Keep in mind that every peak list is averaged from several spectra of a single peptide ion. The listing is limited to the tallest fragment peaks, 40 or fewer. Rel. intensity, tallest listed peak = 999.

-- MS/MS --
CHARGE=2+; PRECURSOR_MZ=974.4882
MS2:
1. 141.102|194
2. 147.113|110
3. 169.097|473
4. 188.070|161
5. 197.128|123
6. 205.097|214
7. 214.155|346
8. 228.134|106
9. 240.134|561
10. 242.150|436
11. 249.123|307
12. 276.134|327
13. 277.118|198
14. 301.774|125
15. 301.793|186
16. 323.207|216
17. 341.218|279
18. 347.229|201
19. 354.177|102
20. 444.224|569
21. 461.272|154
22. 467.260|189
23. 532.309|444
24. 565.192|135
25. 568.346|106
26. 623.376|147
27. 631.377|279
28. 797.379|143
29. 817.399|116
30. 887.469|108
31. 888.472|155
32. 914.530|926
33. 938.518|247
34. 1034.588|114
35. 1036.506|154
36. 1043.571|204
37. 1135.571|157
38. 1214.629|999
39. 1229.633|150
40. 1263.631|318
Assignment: QIVLNC[Trioxidation]GEEPSVVANTVK
Match probability: 99%
Alternative assignments: n/a
Modifications: trioxidation on C6; Chemical formula: C81H138N22O31S; Calculated monoisotopic mass: 1946.9619 Da; Share of listed intensity explained: 37%; Bond coverage: 11 of 17; Organism: Escherichia coli; Stretches of unproven order: Q1-I2, L4-N5, G7-E8, P10-V12, T16-V17
Assignments: 147.113 (y1 +K); 347.229 (y3 +TV); 461.272 (y4 +N); 532.309 (y5 +A); 631.377 (y6 +V); 914.530 (y9 +PSV); 1043.571 (y10 +E); 1229.633 (y12 +GE); 242.150 (b2 +QI); 341.218 (b3 +V); 568.346 (b5 +LN); 323.207 (b3-H2O); 214.155 (a2)

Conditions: Organism: Escherichia coli. Fragmentation used: HCD.